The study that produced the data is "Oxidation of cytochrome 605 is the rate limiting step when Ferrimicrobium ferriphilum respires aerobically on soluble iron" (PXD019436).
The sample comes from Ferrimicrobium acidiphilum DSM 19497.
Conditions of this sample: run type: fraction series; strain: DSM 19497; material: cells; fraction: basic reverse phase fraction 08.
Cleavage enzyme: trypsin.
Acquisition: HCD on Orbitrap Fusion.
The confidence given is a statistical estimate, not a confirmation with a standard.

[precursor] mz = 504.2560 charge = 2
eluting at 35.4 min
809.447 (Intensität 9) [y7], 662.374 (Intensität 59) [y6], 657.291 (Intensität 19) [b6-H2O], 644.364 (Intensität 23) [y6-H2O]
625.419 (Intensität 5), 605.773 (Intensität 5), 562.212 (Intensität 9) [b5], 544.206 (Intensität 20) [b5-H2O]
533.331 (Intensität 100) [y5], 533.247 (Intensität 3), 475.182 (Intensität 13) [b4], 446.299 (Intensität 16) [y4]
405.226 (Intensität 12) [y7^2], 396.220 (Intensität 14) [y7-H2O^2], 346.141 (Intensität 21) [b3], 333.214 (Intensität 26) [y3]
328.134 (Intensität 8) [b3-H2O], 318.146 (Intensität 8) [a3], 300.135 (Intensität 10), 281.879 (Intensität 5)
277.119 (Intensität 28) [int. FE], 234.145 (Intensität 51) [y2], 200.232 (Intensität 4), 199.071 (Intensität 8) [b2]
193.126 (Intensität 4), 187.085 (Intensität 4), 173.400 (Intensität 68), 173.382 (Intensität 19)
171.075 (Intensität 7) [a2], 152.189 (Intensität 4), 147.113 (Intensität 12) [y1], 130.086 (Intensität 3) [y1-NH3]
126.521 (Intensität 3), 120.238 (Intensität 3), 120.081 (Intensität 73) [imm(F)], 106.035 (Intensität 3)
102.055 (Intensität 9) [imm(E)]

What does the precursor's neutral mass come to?
Subtract 1.00728 from the m/z and multiply the result by 2: 1006.497 Da.

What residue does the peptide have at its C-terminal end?
Lysine, symbol K.

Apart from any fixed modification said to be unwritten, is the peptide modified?
Yes, specifically cyclisation to pyroglutamate on the N-terminus.

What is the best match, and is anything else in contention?
#1 [Gln->pyro-Glu]-QSFESLVSK: 99%

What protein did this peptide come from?
NADH-quinone oxidoreductase subunit E (nuoE, A0A0D8FWK8), residues 146 to 154.

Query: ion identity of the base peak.
Identity of m/z 533.331: y5 - the last 5 residues (SLVSK), charge 1+.